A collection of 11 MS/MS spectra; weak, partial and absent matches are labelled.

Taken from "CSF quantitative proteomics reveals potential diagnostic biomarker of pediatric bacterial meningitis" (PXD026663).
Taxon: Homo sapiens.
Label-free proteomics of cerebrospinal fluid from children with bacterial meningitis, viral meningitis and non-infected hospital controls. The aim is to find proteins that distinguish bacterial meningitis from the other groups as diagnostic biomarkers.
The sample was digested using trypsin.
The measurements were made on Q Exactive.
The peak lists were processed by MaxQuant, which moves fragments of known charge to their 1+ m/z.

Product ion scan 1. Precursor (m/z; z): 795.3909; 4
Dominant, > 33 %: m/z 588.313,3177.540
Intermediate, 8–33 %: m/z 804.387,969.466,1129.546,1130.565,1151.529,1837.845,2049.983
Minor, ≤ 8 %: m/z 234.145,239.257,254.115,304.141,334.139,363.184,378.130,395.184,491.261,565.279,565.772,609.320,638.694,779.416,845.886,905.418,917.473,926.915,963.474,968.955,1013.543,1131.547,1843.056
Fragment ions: 491.261 is y4 | 588.313 is y5 | 804.387 is y7 | 917.473 is y8 | 1129.546 is y10 | 565.279 is y10 2+ | 779.416 is b6 | 845.886 is b14 2+ | 1837.845 is b15 | 968.955 is b16 2+ | 2049.983 is b17 | 1131.547 is b19 2+
ID: KKEVYMPSSIFQDDFVIPDISEPGTWK, carrying a sodium ion in place of a proton (+21.982 Da) at an undetermined site
Assignment confidence: low, 40%

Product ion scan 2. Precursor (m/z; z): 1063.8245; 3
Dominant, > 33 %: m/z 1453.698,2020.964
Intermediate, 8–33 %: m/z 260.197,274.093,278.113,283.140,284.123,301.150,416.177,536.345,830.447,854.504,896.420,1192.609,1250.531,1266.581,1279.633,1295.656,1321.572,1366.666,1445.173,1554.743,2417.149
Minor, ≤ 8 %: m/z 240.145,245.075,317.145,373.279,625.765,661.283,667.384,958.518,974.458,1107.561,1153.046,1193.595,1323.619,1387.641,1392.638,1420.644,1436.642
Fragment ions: 260.197 is y2 | 373.279 is y3 | 536.345 is y4 | 667.384 is y5 | 830.447 is y6 | 958.518 is y7 | 1192.609 is y9 | 1279.633 is y10 | 1366.666 is y11 | 1453.698 is y12 | 1554.743 is y13 | 1387.641 is y24 2+ | 1445.173 is y25 2+ | 301.150 is b3 | 416.177 is b4 | 1250.531 is b11 | 1321.572 is b12 | 1420.644 is b13 | 1436.642 is y25-NH3 2+ | 283.140 is b3-H2O | 284.123 is b3-NH3 | 1392.638 is a13 | 317.145 is internal-SQT
ID: NSVDELNNNVEAVSQTSSSSFQYMYLLK and a sodium ion in place of a proton (+21.982 Da), position not fixed by the fragments
Assignment confidence: high, 90%

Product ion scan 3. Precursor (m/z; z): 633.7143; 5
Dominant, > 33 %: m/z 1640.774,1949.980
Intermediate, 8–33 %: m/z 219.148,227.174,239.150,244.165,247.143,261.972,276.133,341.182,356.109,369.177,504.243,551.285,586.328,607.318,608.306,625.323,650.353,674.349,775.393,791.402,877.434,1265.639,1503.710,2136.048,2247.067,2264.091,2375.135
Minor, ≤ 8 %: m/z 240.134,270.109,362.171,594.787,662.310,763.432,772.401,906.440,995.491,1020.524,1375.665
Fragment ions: 504.243 is y4 | 1375.665 is y12 | 1503.710 is y13 | 1640.774 is y14 | 877.434 is y15 2+ | 1949.980 is y17 | 674.349 is y18 3+ | 2136.048 is y19 | 625.323 is b6 | 772.401 is b7 | 2247.067 is y20-H2O | 2375.135 is y21-H2O | 239.150 is b2-H2O | 240.134 is b2-NH3 | 607.318 is b6-H2O | 608.306 is b6-NH3 | 219.148 is internal-VF-CO | 247.143 is internal-VF | 270.109 is internal-PDG | 276.133 is internal-FQ | 341.182 is internal-KPD | 369.177 is internal-PDGV
ID: QKPDGVFQEDAPVIHQEMIGGLRN[+0.9840]NNEK
Assignment confidence: low, 55%
Other possibilities: QKPDGVFQEDAPVIHQEMIGGLRNN[+0.9840]NEK - very low, 15%; QKPDGVFQEDAPVIHQEMIGGLRNNN[+0.9840]EK - very low, 10%
Same sequence; the site is what is uncertain.

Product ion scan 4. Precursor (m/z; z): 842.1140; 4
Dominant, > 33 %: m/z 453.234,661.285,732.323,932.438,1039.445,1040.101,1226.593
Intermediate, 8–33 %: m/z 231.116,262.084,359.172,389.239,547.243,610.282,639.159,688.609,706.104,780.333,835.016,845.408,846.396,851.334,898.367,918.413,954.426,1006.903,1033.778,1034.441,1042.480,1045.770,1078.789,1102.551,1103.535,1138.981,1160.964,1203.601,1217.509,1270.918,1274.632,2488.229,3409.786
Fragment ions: 547.243 is y4 | 661.285 is y5 | 732.323 is y6 | 845.408 is y7 | 932.438 is y8 | 1102.551 is y10 | 1203.601 is y11 | 1274.632 is y12 | 918.413 is y16 2+ | 1045.770 is y26 3+ | 1078.789 is y27 3+ | 231.116 is b2 | 359.172 is b3 | 1160.964 is b19 2+ | 1217.509 is b20 2+
ID: MVQEQC[+57.0215]C[+57.0215]HSQLEELHC[+57.0215]ATGISLANEQDR plus a sodium ion in place of a proton (+21.982 Da), site not determined
Assignment confidence: low, 40%

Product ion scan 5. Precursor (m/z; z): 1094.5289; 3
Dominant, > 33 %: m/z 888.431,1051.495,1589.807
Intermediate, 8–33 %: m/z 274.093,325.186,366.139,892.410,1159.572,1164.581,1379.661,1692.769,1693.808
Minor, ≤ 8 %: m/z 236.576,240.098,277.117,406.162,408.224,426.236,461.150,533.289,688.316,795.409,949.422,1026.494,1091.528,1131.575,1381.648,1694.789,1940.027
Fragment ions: 533.289 is y5 | 888.431 is y8 | 1051.495 is y9 | 1164.581 is y10 | 1379.661 is y12 | 1589.807 is y14 | 795.409 is y14 2+ | 688.316 is b6 | 892.410 is b8 | 949.422 is b9 | 1159.572 is b11 | 1692.769 is b15 | 1131.575 is a11 | 277.117 is internal-FE | 325.186 is internal-PIN | 406.162 is internal-FEE | 426.236 is internal-PINT | 461.150 is internal-SEED
ID: VSEEDKGFGPIFEEQPINTIYPEESLEGK
Assignment confidence: high, 90%

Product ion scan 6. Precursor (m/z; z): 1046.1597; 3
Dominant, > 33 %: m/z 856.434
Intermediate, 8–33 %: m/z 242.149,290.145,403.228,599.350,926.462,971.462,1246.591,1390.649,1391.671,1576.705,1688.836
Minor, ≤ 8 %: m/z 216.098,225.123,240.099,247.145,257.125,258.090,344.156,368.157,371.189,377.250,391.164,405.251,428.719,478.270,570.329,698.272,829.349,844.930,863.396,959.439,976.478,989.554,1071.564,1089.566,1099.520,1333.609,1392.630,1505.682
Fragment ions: 290.145 is y2 | 403.228 is y3 | 599.350 is y5 | 856.434 is y7 | 428.719 is y7 2+ | 971.462 is y8 | 1099.520 is y9 | 1246.591 is y10 | 1333.609 is y11 | 1390.649 is y12 | 1505.682 is y13 | 1576.705 is y14 | 242.149 is b2 | 371.189 is b3 | 863.396 is b7 | 976.478 is b8 | 1089.566 is b9 | 225.123 is b2-NH3 | 959.439 is b8-NH3 | 1071.564 is b9-H2O | 216.098 is internal-SQ | 257.125 is internal-QQ | 258.090 is internal-PC[+57.0215] | 344.156 is internal-SQQ | 391.164 is internal-FQD
ID: LQETSNW[+3.9949]LLSQQQADGSFQDPC[+57.0215]PVLDR
Assignment confidence: high, 85%

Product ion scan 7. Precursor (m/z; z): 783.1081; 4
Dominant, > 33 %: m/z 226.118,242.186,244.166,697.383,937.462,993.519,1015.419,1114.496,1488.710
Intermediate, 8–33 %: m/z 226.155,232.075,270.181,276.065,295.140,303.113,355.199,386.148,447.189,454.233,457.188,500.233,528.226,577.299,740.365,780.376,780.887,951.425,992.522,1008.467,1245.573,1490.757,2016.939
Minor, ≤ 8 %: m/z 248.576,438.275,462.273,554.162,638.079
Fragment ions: 244.166 is y2 | 697.383 is y6 | 1488.710 is y13 | 780.376 is y14 2+ | 1008.467 is y18 2+ | 462.273 is b3 | 577.299 is b4 | 740.365 is b5 | 1015.419 is b7 | 1114.496 is b8 | 226.155 is y2-H2O | 355.199 is y3-H2O | 951.425 is y17-NH3 2+ | 226.118 is internal-PQ | 232.075 is internal-C[+57.0215]A | 276.065 is internal-C[+57.0215]D | 303.113 is internal-C[+57.0215]AA | 386.148 is internal-PQC[+57.0215] | 447.189 is internal-PSFD | 454.233 is internal-PQVE | 457.188 is internal-PQC[+57.0215]A | 528.226 is internal-PQC[+57.0215]AA
ID: [+57.0215]-KLYDYC[+57.0215]DVPQC[+57.0215]AAPSFDC[+57.0215]GKPQVEPK
Assignment confidence: very low, 30%
Other possibilities: K[+57.0215]LYDYC[+57.0215]DVPQC[+57.0215]AAPSFDC[+57.0215]GKPQVEPK - very low, 5%
Same sequence; the site is what is uncertain.

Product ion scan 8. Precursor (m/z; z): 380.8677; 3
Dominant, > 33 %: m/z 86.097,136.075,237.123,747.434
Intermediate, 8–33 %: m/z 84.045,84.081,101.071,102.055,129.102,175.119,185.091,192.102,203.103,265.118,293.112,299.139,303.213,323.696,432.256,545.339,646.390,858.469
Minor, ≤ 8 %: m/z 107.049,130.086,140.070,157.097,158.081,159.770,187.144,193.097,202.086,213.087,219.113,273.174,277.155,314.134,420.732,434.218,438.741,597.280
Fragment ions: nothing assigned
ID: no reliable match

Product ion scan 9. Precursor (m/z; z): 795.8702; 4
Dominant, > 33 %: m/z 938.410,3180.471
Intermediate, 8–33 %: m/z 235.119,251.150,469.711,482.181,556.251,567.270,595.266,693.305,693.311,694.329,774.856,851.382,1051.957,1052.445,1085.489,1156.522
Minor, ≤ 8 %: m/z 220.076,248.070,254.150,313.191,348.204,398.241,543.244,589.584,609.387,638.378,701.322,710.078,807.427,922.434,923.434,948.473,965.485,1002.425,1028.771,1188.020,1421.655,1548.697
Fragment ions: 556.251 is y3 | 693.311 is y4 | 851.382 is y6 | 938.410 is y7 | 469.711 is y7 2+ | 1085.489 is y8 | 543.244 is y8 2+ | 1156.522 is y9 | 1548.697 is y13 | 774.856 is y13 2+ | 1051.957 is y18 2+ | 248.070 is b2 | 482.181 is b4 | 595.266 is b5 | 694.329 is b6 | 807.427 is b7 | 965.485 is b9 | 922.434 is b18-H2O 2+ | 220.076 is a2 | 567.270 is a5 | 3180.471 is precursor | 235.119 is internal-PH | 251.150 is internal-HL | 348.204 is internal-PHL
ID: C[+57.0215]SPHLVLSALTSDNHGATYAFSGTHYW[+31.9898]R
Assignment confidence: high, 85%

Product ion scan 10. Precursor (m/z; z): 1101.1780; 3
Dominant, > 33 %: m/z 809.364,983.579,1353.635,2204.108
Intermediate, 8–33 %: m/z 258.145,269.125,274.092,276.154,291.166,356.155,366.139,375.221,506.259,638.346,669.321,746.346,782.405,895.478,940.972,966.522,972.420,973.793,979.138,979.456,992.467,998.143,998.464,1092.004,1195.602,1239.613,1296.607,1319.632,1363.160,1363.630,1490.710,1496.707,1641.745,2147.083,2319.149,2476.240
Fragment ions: 276.154 is y2 | 375.221 is y3 | 506.259 is y4 | 1353.635 is y11 | 1490.710 is y12 | 992.467 is y16 2+ | 258.145 is y2-H2O
ID: LTEREWADEWKHLDHALNC[+57.0215]IM[+15.9949]EMVEK at M+2
Assignment confidence: low, 45%
Other possibilities: LTEREWADEWKHLDHALN[+0.9840]C[+57.0215]IM[+15.9949]EMVEK at M+1 - very low, 10%
A deamidated peptide is hard to tell from a heavier isotope of the unmodified one.

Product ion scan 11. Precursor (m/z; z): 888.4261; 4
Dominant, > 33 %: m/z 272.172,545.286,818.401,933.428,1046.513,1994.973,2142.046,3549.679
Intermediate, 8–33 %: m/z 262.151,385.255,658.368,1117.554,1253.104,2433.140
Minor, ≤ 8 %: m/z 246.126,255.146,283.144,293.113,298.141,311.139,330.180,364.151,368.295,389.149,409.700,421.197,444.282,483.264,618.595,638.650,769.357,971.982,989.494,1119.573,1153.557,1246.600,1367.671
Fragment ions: 272.172 is y2 | 385.255 is y3 | 545.286 is y4 | 658.368 is y5 | 818.401 is y6 | 409.700 is y6 2+ | 933.428 is y7 | 1046.513 is y8 | 1117.554 is y9 | 1246.600 is y10 | 1994.973 is b18 | 2142.046 is b19 | 1253.104 is b22 2+ | 255.146 is y2-NH3 | 283.144 is internal-FY-CO | 293.113 is internal-YE | 311.139 is internal-FY | 364.151 is internal-YEA | 389.149 is internal-LDC[+57.0215]
ID: GLSFYADKPETTKEQLGEFYEALDC[+57.0215]LC[+57.0215]IPR
Assignment confidence: high, 90%